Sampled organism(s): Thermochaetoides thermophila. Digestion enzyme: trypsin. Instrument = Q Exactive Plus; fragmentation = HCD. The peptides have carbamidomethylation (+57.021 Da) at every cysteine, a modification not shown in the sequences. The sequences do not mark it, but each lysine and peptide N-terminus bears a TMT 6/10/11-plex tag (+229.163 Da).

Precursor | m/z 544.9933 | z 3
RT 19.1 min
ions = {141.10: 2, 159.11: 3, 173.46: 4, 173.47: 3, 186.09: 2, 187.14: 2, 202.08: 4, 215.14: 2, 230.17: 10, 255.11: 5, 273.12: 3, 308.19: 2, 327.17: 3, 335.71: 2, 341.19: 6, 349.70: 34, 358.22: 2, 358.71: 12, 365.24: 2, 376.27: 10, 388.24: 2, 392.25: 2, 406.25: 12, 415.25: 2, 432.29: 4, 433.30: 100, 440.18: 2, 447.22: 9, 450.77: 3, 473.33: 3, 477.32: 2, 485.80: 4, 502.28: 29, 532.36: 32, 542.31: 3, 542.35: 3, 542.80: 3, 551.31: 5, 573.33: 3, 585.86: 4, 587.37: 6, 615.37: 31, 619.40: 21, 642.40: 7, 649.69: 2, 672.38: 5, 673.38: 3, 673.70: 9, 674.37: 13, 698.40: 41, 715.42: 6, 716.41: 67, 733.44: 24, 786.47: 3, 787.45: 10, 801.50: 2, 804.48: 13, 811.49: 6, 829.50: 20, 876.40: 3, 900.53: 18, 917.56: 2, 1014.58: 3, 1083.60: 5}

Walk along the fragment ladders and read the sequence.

Neutral mass 1631.958 Da (precursor m/z 544.9933, 3+).

Starting from water plus a proton (19.018), the y series reads from the C-terminus:
y1 376.27: +357.25 = K(+229.16)
y2 433.30: +57.03 = G
y3 532.36: +99.06 = V
y4 619.40: +87.04 = S
y5 733.44: +114.04 = N
y6 804.48: +71.04 = A
y7 917.56: +113.08 = L/I
Remainder from the last y ion to MH+: 715.41 = a gap (residues unknown)

b ladder, starting at 1.007 for a proton, read from the N-terminus:
b2 388.24: +387.23 = a gap that fits A + S, or G + T, after taking off the terminal +229.16 (order open)
b3 502.28: +114.04 = N
b4 615.37: +113.09 = L/I
b5 716.41: +101.04 = T
b6 829.50: +113.09 = L/I
b7 900.53: +71.03 = A
b8 1014.58: +114.05 = N

From these steps alone: <387.23>NLTLANSVGK. L = Leu or Ile.

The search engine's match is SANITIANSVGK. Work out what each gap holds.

- (tmt)-SA: calculated 387.232, observed 387.23
Calculated mass 1631.961 Da; observed 1631.958 Da.

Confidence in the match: 0.99
Annotated peaks:
186.09,int(AN)
187.14,int(IT-CO)
202.08,int(NS)
215.14,int(IT)
230.17,intact tag
255.11,int(ANS-H2O)
273.12,int(ANS)
358.22,y5-H2O^2+
358.71,y5-NH3^2+
376.27,y1
388.24,b2
433.30,y2
450.77,y7-NH3^2+
502.28,b3
532.36,y3
587.37,a4
615.37,b4
619.40,y4
698.40,b5-H2O
715.42,y5-H2O
716.41,b5
733.44,y5
786.47,y6-H2O
787.45,y6-NH3
801.50,a6
804.48,y6
811.49,b6-H2O
829.50,b6
900.53,b7
917.56,y7
1014.58,b8
1083.60,b9-H2O